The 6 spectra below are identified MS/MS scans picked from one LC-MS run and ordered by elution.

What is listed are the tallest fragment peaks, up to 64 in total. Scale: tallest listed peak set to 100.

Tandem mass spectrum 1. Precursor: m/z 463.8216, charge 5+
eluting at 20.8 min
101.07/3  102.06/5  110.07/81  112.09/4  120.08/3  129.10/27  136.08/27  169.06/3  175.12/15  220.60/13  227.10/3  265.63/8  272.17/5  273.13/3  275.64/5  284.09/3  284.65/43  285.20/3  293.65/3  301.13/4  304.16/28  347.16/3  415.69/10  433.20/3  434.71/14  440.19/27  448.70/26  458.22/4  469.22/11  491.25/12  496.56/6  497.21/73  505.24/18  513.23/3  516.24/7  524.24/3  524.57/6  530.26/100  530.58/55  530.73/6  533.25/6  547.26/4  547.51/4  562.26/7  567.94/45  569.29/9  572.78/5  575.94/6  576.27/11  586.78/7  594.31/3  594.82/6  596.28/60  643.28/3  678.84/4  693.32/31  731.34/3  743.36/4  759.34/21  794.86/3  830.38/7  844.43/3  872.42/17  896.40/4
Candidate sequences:
  EGDRGVITDRGGGSQHYPEER: very strong
Calculated mass: 2314.0686 Da
Ion assignments:
- y1 +R, 175.12
- y2 +E, 304.16
- y3 +E, 433.20
- y4 +P, 530.26
- y4^2, 265.63
- y5 +Y, 693.32
- y5^2, 347.16
- y6 +H, 830.38
- y6^2, 415.69
- y12^3, 458.22
- y13^3 +D, 496.56
- y14^2 +T, 794.86
- y15^3 +I, 567.94
- b15^2, 743.36
- y4-17, 513.23
- b2-18, 169.06
- b3-18, 284.09
- b4-18, 440.19
- b4-18^2, 220.60
- b5-18, 497.21
- b6-18, 596.28
- a1, 102.06
- int. PE, 227.10
- int. HY-28, 273.13
- int. HY, 301.13
- Imm-Q, 101.07
- Imm-H, 110.07
- Imm-R-17, 112.09
- Imm-Y, 136.08

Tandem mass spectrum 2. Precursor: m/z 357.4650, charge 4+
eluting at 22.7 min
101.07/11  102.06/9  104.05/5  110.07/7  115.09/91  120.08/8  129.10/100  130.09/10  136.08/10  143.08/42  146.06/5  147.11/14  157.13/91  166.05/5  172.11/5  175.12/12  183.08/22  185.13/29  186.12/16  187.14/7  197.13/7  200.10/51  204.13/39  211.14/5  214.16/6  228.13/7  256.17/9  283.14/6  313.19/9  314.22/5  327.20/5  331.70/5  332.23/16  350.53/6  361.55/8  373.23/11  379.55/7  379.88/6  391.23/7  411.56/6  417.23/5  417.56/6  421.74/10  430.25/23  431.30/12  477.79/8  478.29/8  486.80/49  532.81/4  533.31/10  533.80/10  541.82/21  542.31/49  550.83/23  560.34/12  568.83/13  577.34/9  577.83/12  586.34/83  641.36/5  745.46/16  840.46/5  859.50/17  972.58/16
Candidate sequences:
  AAIAQLNGKEVKGK: very strong
Calculated mass: 1425.8304 Da
Ion assignments:
- y1 +K, 147.11
- y2 +G, 204.13
- y3 +K, 332.23
- y4 +V, 431.30
- y5 +E, 560.34
- y7 +GK, 745.46
- y7^2, 373.23
- y8 +N, 859.50
- y8^2, 430.25
- y9 +L, 972.58
- y9^2, 486.80
- y10^2 +Q, 550.83
- y11^2 +A, 586.34
- y11^3, 391.23
- b2 +AA, 143.08
- b3 +I, 256.17
- b4 +A, 327.20
- y1-18, 129.10
- y1-17, 130.09
- y2-18, 186.12
- y3-18, 314.22
- y8-17^2, 421.74
- y9-18^2, 477.79
- y10-18^2, 541.82
- y10-17^2, 542.31
- y11-18^2, 577.34
- y11-17^2, 577.83
- a2, 115.09
- int. AI-28, 157.13
- int. AQ-28, 172.11
- int. AI, 185.13
- int. AQ, 200.10
- int. LN, 228.13
- int. IAQ, 313.19
- Imm-Q, 101.07
- Imm-E, 102.06
- y9-18^2+i, 478.29

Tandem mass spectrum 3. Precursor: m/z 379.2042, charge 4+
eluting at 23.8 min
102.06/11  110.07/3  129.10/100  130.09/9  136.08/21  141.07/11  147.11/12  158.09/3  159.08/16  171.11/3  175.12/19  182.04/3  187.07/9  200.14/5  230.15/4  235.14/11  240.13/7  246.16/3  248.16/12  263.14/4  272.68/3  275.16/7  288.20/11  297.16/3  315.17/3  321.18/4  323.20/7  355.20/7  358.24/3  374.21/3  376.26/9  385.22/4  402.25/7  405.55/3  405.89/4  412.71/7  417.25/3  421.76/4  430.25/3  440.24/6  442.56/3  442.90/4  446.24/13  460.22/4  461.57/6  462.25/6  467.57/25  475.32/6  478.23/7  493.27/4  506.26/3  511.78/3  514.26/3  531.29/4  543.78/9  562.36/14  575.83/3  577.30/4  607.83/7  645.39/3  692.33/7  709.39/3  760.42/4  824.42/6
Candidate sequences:
  IGEKYVDM[+15.9949]SVKTK: very strong
Calculated mass: 1512.7858 Da
Ion assignments:
- y1 +K, 147.11
- y2 +T, 248.16
- y3 +K, 376.26
- y4 +V, 475.32
- y5 +S, 562.36
- y6 +M[+15.9949], 709.39
- y6^2, 355.20
- y7 +D, 824.42
- y7^2, 412.71
- y8^2 +V, 462.25
- y9^2 +Y, 543.78
- y10^2 +K, 607.83
- y10^3, 405.55
- y12^3 +GE, 467.57
- b2 +IG, 171.11
- y1-18, 129.10
- y1-17, 130.09
- y2-18, 230.15
- y3-18, 358.24
- y5-18^2, 272.68
- y6-64, 645.39
- y6-64^2, 323.20
- y7-64, 760.42
- y8-64^2, 430.25
- y9-64^2, 511.78
- y10-64^2, 575.83
- int. GEK-18, 297.16
- int. GEK, 315.17
- int. GEKY, 478.23
- int. KYVD, 506.26
- Imm-E, 102.06
- Imm-Y, 136.08
- y10^3+i, 405.89

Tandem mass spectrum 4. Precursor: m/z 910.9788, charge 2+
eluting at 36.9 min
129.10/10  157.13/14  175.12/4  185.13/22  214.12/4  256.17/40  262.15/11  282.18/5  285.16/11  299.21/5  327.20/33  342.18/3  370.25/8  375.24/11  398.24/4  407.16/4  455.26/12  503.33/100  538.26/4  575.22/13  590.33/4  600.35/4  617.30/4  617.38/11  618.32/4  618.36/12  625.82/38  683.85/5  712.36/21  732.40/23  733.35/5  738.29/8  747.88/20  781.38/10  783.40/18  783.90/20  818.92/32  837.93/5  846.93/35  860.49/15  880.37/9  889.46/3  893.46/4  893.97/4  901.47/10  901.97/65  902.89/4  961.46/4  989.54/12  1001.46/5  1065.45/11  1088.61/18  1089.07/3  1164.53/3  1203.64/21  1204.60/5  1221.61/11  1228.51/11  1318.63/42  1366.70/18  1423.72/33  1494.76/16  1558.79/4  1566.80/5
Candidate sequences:
  ALAAAGYDVEKNN[+0.9840]SRIK: strong
  ALAAAGYDVEKN[+0.9840]NSRIK: very weak
Calculated mass: 1819.9428 Da
Ion assignments (first sequence):
- y4, 503.33
- y5 +N[+0.9840], 618.36
- y6 +N, 732.40
- y7 +K, 860.49
- y8 +E, 989.54
- y9 +V, 1088.61
- y10 +D, 1203.64
- y11 +Y, 1366.70
- y11^2, 683.85
- y12 +G, 1423.72
- y12^2, 712.36
- y13 +A, 1494.76
- y13^2, 747.88
- y14^2 +A, 783.40
- y15^2 +A, 818.92
- b2 +AL, 185.13
- b3 +A, 256.17
- b4 +A, 327.20
- b5 +A, 398.24
- b6 +G, 455.26
- b8 +YD, 733.35
- b10 +VE, 961.46
- b13 +KNN[+0.9840], 1318.63
- b15^2 +SR, 781.38
- b16^2 +I, 837.93
- y1-18, 129.10
- y5-18, 600.35
- a2, 157.13
- a4, 299.21
- a5, 370.25
- precursor-18^2, 901.97
- int. AAA, 214.12
- int. AGYD, 407.16
- y14^2+i, 783.90

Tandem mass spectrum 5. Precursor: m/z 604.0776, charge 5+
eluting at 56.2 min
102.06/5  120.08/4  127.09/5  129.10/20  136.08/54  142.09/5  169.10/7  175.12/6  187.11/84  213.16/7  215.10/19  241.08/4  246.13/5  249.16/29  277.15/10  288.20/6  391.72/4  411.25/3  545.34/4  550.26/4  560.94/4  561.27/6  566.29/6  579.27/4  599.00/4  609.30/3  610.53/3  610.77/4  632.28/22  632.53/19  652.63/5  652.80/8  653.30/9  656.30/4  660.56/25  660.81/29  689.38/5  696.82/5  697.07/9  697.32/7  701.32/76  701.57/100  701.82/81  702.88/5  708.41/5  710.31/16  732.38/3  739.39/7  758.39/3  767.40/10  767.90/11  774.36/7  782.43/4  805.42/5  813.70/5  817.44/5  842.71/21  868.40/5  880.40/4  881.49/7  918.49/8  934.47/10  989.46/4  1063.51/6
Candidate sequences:
  DVYLSPRDDGYSTKDSYSSRDYPSSR: strong
Calculated mass: 3015.3482 Da
Ion assignments:
- y1 +R, 175.12
- y5, 609.30
- y11^2, 652.80
- y12^2 +D, 710.31
- y13^2 +K, 774.36
- y14^3 +T, 550.26
- y15^2 +S, 868.40
- y15^3, 579.27
- y17^3 +GY, 652.63
- y21^3, 813.70
- y22^3 +S, 842.71
- y23^3 +L, 880.40
- b2 +DV, 215.10
- b11-18^2, 632.28
- a2, 187.11
- Imm-Y, 136.08
- y11^2+i, 653.30

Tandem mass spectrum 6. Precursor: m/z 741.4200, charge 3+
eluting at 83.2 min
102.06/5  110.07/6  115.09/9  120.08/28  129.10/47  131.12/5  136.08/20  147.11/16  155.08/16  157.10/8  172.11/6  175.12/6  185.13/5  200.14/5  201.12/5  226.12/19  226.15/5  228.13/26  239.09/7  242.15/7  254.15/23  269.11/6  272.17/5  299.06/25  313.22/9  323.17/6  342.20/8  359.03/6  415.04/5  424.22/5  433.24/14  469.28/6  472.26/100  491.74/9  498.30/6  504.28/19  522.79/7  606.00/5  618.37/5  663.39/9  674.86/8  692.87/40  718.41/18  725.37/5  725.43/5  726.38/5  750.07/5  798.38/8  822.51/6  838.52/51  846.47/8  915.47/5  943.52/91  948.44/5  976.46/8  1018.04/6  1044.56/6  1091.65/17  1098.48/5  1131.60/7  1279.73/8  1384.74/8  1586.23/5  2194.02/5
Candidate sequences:
  VGALQQKIPGVSTPQTLAGTQK: very strong
Calculated mass: 2221.2430 Da
Ion assignments:
- y1 +K, 147.11
- y4 +GTQ, 433.24
- y5 +A, 504.28
- y7 +TL, 718.41
- y8 +Q, 846.47
- y9 +P, 943.52
- y9^2, 472.26
- y10 +T, 1044.56
- y10^2, 522.79
- y11 +S, 1131.60
- y14 +PGV, 1384.74
- y14^2, 692.87
- b2 +VG, 157.10
- b3 +A, 228.13
- b5 +LQ, 469.28
- b7 +QK, 725.43
- b8 +I, 838.52
- b11 +PGV, 1091.65
- b13 +ST, 1279.73
- a2, 129.10
- a3, 200.14
- int. PG, 155.08
- int. AL, 185.13
- int. PQ, 226.12
- int. LQ, 242.15
- int. PGV, 254.15
- int. LQQK, 498.30

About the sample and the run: The biological material was derived from Homo sapiens. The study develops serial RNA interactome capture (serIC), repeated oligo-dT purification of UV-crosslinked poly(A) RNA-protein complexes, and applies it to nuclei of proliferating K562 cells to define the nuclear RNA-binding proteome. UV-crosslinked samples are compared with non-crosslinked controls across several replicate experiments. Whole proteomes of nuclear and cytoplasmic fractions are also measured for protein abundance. Sample conditions: strain: K562; material: nuclear fraction; extract: total protein; method: nanoLC-MS/MS Q Exactive Plus, data-dependent. The proteins were cleaved with trypsin. MS2 fragmentation method: HCD.